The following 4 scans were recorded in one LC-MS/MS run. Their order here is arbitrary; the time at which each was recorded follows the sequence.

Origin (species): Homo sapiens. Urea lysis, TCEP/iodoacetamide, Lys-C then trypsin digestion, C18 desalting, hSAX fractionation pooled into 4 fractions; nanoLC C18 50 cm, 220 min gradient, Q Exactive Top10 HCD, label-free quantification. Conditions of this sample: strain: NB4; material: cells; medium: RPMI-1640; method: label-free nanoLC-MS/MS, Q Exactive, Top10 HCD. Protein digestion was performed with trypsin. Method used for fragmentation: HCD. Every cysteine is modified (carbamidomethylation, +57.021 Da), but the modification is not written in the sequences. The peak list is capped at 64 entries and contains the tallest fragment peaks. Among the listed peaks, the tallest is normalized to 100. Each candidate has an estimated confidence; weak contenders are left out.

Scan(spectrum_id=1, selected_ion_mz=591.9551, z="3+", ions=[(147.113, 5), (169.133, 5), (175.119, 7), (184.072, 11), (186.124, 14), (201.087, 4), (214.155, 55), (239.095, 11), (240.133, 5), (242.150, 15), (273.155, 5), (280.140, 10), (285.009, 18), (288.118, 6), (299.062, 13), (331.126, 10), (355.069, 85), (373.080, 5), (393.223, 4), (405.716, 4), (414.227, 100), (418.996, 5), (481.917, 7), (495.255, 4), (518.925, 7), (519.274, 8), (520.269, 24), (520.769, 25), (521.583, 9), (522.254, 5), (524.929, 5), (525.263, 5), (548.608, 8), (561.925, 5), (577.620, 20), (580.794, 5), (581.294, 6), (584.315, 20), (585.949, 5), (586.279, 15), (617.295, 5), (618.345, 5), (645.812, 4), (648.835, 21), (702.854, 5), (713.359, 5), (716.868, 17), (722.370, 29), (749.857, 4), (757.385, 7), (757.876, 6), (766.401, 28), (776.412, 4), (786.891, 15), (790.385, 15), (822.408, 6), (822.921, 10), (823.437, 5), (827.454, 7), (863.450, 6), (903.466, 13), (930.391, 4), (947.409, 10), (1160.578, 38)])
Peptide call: (+43.01)-SAEFEKPDPTRNPSR
Reliability: confident
Explained peaks: y1 175.119, b2-H2O 184.072, b3 331.126, y7-NH3 2+ 405.716, y7 2+ 414.227, y12 3+ 481.917, y9 2+ 520.269, y9 2+ M+1 520.769, y13 3+ 524.929, y13 3+ M+1 525.263, y14 3+ 548.608, y10 2+ 584.315, prec-H2O 3+ 585.949, prec-NH3 3+ 586.279, y11 2+ 648.835, y12 2+ 722.370, y13 2+ 786.891, y14 2+ 822.408, y7 827.454, b8-NH3 930.391, b8 947.409
Retention time: 41.8 min

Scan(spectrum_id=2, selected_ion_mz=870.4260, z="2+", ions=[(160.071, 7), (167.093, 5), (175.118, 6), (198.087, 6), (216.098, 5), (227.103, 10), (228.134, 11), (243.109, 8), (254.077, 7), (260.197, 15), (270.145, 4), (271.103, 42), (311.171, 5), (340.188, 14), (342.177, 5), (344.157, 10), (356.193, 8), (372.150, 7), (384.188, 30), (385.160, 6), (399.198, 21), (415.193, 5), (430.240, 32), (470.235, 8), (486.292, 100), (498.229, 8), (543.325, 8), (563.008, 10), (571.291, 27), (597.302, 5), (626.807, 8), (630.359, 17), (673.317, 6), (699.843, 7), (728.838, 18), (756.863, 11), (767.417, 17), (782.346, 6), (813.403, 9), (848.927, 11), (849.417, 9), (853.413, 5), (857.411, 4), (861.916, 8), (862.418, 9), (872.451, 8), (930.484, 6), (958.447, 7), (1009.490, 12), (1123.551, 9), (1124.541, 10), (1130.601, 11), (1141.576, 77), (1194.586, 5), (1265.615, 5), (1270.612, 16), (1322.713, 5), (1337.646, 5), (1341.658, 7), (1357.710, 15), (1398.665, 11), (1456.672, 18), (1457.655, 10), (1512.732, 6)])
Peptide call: (+43.01)-ALNGAEPNYHSLPSAR
Reliability: confident
Explained peaks: y1 175.118, int EP 227.103, b2 228.134, int NGA 243.109, b3 342.177, int LNGA 356.193, int NGAE 372.150, b4 399.198, y4 430.240, b5 470.235, y5 543.325, y10 2+ 571.291, y11-H2O 2+ 626.807, y6 630.359, y13 2+ 699.843, y14 2+ 756.863, y7 767.417, y15 2+ 813.403, prec-NH3 2+ 861.916, prec-NH3 2+ M+1 862.418, y8 930.484, y10-NH3 1124.541, y10 1141.576, y11 1270.612, y12 1341.658, y13 1398.665, y14 1512.732
Retention time: 62.8 min

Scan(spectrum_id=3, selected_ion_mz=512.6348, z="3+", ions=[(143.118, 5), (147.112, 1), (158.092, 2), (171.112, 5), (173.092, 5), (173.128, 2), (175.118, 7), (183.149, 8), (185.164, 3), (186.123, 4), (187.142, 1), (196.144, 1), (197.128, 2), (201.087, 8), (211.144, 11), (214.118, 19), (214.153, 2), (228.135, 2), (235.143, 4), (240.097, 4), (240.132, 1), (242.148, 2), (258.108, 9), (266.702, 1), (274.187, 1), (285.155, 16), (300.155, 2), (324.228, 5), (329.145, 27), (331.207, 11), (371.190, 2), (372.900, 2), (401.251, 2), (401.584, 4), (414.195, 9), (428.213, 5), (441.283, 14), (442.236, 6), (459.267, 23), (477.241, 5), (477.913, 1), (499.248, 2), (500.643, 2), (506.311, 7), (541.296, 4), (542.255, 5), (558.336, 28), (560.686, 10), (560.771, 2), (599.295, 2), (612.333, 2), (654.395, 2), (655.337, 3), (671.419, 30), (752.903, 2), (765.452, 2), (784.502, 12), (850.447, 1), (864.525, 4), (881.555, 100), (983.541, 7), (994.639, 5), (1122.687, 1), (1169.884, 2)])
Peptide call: (+43.01)-AVAEQIPLLVQGVR
Reliability: confident
Explained peaks: int VA-CO 143.118, y1-NH3 158.092, int VA 171.112, int AE-CO 173.092, y1 175.118, int IP-CO 183.149, a2 186.123, int AE 201.087, int IP 211.144, b2 214.118, int QI-CO 214.153, int VQ 228.135, int EQ-H2O 240.097, int QI 242.148, int EQ 258.108, y2 274.187, b3 285.155, int VAE 300.155, int IPL 324.228, int AEQ 329.145, y3 331.207, int EQI 371.190, b4 414.195, int VAEQ 428.213, y8 2+ 441.283, y4-NH3 442.236, y4 459.267, b5 542.255, y5 558.336, y6-NH3 654.395, b6 655.337, y6 671.419, y7 784.502, y8-NH3 864.525, y8 881.555, y9 994.639, y10 1122.687
Retention time: 108.1 min

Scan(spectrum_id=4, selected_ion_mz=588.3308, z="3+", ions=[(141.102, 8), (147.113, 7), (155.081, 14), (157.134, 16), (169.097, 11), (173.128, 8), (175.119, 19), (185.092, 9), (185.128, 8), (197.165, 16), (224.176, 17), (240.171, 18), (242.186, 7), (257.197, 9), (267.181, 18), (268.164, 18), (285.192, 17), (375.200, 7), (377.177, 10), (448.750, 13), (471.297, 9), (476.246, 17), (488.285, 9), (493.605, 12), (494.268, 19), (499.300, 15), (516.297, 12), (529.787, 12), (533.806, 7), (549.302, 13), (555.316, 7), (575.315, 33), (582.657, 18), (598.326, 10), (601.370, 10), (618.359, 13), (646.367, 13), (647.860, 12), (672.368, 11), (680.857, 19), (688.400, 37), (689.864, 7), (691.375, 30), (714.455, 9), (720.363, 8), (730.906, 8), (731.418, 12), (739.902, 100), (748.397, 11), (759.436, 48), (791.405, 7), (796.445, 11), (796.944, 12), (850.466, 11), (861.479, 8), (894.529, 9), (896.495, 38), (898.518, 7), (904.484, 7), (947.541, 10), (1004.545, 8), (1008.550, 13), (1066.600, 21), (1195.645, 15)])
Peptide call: (+43.01)-KLPSVEGLHAIVVSDR
Reliability: confident
Explained peaks: int AI-CO 157.134, y1 175.119, int PS 185.092, int AI 185.128, a2 257.197, b2-H2O 267.181, b2-NH3 268.164, b2 285.192, y3 377.177, y8 2+ 448.750, y4 476.246, y14 3+ 493.605, b9-NH3 2+ 494.268, b10-NH3 2+ 529.787, y10 2+ 533.806, y5 575.315, prec-NH3 3+ 582.657, y11 2+ 598.326, y12 2+ 647.860, y6 688.400, y13 2+ 691.375, y14 2+ 739.902, y7 759.436, y15 2+ 796.445, y15 2+ M+1 796.944, b8-NH3 850.466, y8 896.495, b9 1004.545, y10 1066.600, y11 1195.645
Retention time: 75.6 min